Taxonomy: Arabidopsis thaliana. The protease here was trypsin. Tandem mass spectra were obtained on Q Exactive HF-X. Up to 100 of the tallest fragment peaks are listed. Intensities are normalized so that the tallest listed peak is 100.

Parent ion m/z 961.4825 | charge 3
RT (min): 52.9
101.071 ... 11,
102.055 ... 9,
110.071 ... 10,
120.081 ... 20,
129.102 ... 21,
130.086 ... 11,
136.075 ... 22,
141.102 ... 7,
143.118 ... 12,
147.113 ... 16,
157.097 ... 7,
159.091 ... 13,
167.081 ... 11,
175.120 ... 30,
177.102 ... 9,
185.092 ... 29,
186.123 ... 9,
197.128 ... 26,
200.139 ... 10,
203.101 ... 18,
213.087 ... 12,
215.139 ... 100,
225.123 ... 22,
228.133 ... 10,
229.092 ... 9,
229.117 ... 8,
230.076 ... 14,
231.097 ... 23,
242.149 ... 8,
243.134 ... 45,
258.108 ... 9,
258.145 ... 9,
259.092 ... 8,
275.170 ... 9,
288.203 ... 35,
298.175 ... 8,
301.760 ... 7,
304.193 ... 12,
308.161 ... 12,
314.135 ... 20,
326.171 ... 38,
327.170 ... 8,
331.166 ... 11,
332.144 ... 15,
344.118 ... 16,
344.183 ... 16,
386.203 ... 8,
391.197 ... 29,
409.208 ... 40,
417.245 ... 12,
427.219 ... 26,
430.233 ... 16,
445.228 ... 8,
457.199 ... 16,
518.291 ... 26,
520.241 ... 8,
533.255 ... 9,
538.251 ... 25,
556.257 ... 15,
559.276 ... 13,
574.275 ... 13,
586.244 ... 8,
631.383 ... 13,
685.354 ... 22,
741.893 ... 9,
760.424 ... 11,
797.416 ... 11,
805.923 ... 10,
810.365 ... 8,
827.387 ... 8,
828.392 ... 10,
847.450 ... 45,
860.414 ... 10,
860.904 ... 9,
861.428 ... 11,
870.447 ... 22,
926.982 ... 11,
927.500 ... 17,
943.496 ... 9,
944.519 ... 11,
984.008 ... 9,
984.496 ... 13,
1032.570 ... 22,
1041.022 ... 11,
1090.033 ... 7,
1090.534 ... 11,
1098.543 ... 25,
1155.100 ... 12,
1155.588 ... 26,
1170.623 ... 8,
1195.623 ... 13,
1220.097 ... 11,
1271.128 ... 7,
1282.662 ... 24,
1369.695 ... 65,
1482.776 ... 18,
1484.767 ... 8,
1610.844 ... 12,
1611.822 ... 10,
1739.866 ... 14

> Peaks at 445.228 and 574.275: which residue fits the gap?
A residue mass of 129.043, that of glutamate (E), matches the observed gap of 129.047.

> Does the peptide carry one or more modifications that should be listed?
Yes, it has carbamidomethylation on K17.

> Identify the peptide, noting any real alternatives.
ELTTEIDNNIEQISSYK[+57.0215]SEITELR (0.90)

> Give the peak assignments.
[(101.071, "Q immonium"), (102.055, "a1"), (136.075, "Y immonium"), (175.120, "y1"), (185.092, "internal-TT-H2O"), (200.139, "internal-NI-CO"), (203.101, "internal-TT"), (213.087, "internal-TE-H2O"), (215.139, "a2"), (225.123, "b2-H2O"), (228.133, "internal-NI"), (229.092, "internal-NN"), (229.117, "internal-ID"), (230.076, "internal-DN"), (231.097, "internal-TE"), (242.149, "internal-QI"), (243.134, "b2"), (258.108, "internal-EQ"), (288.203, "y2"), (314.135, "internal-TTE-H2O"), (326.171, "b3-H2O"), (332.144, "internal-TTE"), (344.118, "internal-DNN"), (344.183, "b3"), (417.245, "y3"), (427.219, "b4-H2O"), (445.228, "b4"), (518.291, "y4"), (556.257, "b5-H2O"), (574.275, "b5"), (631.383, "y5"), (685.354, "y11²⁺"), (741.893, "y12²⁺"), (760.424, "y6"), (797.416, "y13-NH3²⁺"), (805.923, "y13²⁺"), (847.450, "y7"), (861.428, "y14-H2O²⁺"), (870.447, "y14²⁺"), (926.982, "y15²⁺"), (984.008, "y16²⁺"), (1032.570, "y8"), (1041.022, "y17²⁺"), (1090.033, "y18-NH3²⁺"), (1090.534, "y18-NH3²⁺ M+1"), (1098.543, "y18²⁺"), (1155.100, "y19²⁺"), (1195.623, "y9"), (1282.662, "y10"), (1369.695, "y11"), (1482.776, "y12"), (1610.844, "y13"), (1739.866, "y14")]